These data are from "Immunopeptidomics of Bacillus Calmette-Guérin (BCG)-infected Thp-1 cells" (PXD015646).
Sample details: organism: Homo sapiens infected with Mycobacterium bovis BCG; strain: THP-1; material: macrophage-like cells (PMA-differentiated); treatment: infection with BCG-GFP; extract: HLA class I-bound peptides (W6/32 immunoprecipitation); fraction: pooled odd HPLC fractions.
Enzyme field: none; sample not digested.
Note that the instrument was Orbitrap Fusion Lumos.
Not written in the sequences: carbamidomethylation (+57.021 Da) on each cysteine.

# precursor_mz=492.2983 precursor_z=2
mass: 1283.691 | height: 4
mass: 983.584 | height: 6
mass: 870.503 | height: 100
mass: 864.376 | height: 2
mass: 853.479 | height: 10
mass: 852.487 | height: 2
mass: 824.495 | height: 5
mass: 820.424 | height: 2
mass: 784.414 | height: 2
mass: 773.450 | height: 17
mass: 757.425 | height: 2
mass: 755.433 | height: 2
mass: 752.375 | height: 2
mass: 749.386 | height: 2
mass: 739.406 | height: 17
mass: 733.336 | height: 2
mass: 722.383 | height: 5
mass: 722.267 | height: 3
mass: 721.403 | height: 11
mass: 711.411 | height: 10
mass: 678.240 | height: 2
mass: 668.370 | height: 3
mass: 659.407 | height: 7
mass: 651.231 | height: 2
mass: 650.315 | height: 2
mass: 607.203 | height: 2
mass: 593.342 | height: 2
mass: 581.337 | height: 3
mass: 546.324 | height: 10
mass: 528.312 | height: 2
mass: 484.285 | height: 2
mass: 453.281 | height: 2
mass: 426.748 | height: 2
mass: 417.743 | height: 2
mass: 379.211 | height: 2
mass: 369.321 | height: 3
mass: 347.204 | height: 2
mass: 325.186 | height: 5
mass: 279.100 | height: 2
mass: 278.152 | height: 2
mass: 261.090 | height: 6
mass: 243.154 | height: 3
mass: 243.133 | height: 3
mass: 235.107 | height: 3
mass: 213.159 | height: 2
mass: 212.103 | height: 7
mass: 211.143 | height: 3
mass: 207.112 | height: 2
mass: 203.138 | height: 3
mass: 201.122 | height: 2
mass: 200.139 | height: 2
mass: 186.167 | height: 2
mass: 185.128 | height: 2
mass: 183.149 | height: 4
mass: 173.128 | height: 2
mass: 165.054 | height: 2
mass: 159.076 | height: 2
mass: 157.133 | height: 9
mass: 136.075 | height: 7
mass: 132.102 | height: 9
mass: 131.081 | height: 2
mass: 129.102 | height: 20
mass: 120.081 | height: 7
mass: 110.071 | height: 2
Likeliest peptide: IPNIKQSAL (confident, 99%)
Formula: C44H78N12O13; Calculated monoisotopic mass: 982.5811 Da; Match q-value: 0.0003; Source protein: Opioid growth factor receptor-like protein 1 (OGFRL1, Q5TC84); Neutral mass: 982.582 Da
Fragment ions:
131.081 → SA-CO internal
132.102 → y1
159.076 → SA internal
183.149 → a2
185.128 → y2-H2O
203.138 → y2
211.143 → b2
212.103 → PN internal
325.186 → b3
417.743 → b8-H2O++
426.748 → b8++
453.281 → PNIK internal
484.285 → NIKQ internal
528.312 → y5-H2O
546.324 → y5
581.337 → PNIKQ internal
659.407 → y6
668.370 → PNIKQS internal
755.433 → y7-H2O
773.450 → y7
824.495 → a8
852.487 → b8
853.479 → y8-NH3
870.503 → y8
983.584 → precursor